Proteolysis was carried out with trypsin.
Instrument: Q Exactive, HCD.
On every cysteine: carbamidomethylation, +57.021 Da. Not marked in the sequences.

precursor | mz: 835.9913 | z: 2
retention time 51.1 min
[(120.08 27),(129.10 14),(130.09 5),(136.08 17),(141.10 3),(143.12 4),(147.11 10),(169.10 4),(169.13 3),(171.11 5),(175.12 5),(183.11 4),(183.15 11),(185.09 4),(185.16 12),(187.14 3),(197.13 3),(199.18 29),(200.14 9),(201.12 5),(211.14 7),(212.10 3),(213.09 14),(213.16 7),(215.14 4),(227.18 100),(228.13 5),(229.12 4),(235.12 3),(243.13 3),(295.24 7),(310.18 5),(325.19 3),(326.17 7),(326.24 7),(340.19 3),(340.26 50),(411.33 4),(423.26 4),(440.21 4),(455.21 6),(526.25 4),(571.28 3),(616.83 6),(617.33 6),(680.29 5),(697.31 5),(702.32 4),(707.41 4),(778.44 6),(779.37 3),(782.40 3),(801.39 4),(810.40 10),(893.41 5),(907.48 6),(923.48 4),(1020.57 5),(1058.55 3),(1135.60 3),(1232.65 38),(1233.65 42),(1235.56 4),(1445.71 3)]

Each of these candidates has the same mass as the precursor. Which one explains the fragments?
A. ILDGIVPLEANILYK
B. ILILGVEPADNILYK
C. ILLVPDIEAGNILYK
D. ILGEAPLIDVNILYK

C - ILLVPDIEAGNILYK. Per candidate, the matched b and y ions number 4 for A, 5 for B, 12 for C and 4 for D.

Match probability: 99%
Ion assignments: 147.11 y1, 310.18 y2, 423.26 y3, 707.41 y6, 778.44 y7, 907.48 y8, 1020.57 y9, 1135.60 y10, 1232.65 y11, 616.83 y11++, 227.18 b2, 340.26 b3, 129.10 y1-H2O, 130.09 y1-NH3, 199.18 a2, 169.13 int(VP-CO), 185.09 int(PD-CO), 185.16 int(LV-CO), 197.13 int(VP), 200.14 int(NI-CO), 201.12 int(DI-CO), 213.09 int(PD), 213.16 int(LV), 215.14 int(IE-CO), 228.13 int(NI), 229.12 int(DI), 243.13 int(IE), 326.17 int(PDI), 326.24 int(LLV), 455.21 int(PDIE), 526.25 int(PDIEA), 136.08 Y immonium, 617.33 y11++ 13C, 1233.65 y11 13C